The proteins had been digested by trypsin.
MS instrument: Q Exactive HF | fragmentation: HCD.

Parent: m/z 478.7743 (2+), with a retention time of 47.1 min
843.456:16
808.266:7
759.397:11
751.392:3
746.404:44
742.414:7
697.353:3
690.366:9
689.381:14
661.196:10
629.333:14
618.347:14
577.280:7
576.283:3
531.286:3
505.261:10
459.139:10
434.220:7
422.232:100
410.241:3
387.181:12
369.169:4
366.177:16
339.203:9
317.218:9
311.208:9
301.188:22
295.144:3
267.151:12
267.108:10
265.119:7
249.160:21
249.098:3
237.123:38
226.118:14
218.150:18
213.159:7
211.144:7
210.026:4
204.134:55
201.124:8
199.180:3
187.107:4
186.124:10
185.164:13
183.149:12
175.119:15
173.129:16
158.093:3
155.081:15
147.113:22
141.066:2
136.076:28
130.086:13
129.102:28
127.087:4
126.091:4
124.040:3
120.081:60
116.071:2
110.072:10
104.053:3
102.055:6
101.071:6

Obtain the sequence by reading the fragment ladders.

A precursor at m/z 478.7743 with charge 2+ means a neutral mass of 955.534 Da.

y ladder as read from the C-terminus, with water plus a proton (19.018) as the base:
y1 147.113: +128.095 = K
y2 218.150: +71.037 = A
y4 434.220: +216.070 = a gap (could be D + T, or E + S, in either order)
y5 505.261: +71.041 = A
y6 618.347: +113.086 = L/I
y7 689.381: +71.034 = A
y8 746.404: +57.023 = G
y9 843.456: +97.052 = P
Subtracting the last y ion from MH+: 113.09 = L/I

b ladder, read from the N-terminal end, beginning with a proton (1.007):
b2 211.144: +210.137 = a gap (could be L/I + P, in either order)
b? 339.203: +128.059 = a gap (could be Q, or A + G, in either order)

The steps fix LPGALA(216.070 Da)AK, where a mass stands for residues that they leave open. L is written for L/I.

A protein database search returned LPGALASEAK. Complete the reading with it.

The gap of 216.070 is SE, calculated 216.075.
Its calculated mass is 955.534 Da, and the precursor gives 955.534.

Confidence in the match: 99%
Marked peaks: E immonium (102.055), y1-H2O (129.102), y1-NH3 (130.086), y1 (147.113), a2 (183.149), y2-NH3 (201.124), b2 (211.144), y2 (218.150), int(PGA) (226.118), a4 (311.208), b4 (339.203), int(PGALA) (410.241), y9++ (422.232), y4 (434.220), y5 (505.261), y6 (618.347), y7 (689.381), y8 (746.404), y9 (843.456)